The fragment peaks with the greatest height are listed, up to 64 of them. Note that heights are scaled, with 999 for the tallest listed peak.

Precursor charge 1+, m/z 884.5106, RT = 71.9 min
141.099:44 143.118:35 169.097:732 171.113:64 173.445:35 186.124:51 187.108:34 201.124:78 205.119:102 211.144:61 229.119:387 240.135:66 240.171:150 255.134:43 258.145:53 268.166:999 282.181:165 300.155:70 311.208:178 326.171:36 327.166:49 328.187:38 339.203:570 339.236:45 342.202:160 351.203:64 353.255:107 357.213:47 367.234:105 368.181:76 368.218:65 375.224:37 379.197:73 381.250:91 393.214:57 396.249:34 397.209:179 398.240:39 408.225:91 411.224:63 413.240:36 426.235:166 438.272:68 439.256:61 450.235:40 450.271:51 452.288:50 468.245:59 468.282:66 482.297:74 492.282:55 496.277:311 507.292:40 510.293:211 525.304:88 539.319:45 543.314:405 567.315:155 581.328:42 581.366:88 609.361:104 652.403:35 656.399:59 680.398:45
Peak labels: 205.119 (y2) | 375.224 (y4) | 543.314 (y6) | 656.399 (y7) | 229.119 (b2) | 342.202 (b3) | 439.256 (b4) | 510.293 (b5) | 609.361 (b6) | 680.398 (b7) | 187.108 (y2-18) | 258.145 (y3-18) | 357.213 (y4-18) | 525.304 (y6-18) | 492.282 (b5-18) | 201.124 (a2) | 482.297 (a5) | 581.366 (a6) | 652.403 (a7) | 268.166 (internal PAV) | 282.181 (internal LPA) | 339.203 (internal PAVA) | 381.250 (internal LPAV) | 411.224 (internal ELPA) | 426.235 (internal PAVAS)
Best hit: VELPAVASV (99%)
Mods: none
Formula: C40H69N9O13
Calculated mass: 883.5015 Da
Bond coverage: 6 of 8
Taxon: Homo sapiens
Residues whose order the peaks leave open: V1-E2, S8-V9

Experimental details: The biological source of the sample is Homo sapiens. HLA class I immunopeptidome of a patient-derived epithelioid mesothelioma cell line, explored to find candidate tumor antigens (cancer testis antigens, endogenous retrovirus-derived and modified peptides) for vaccines. HLA-I peptides were immunoprecipitated from one cell line and fractionated into 10 pooled RP-HPLC fractions, each analysed by LC-MS/MS. Enzyme: none (no digestion step). Instrument used: Orbitrap Fusion.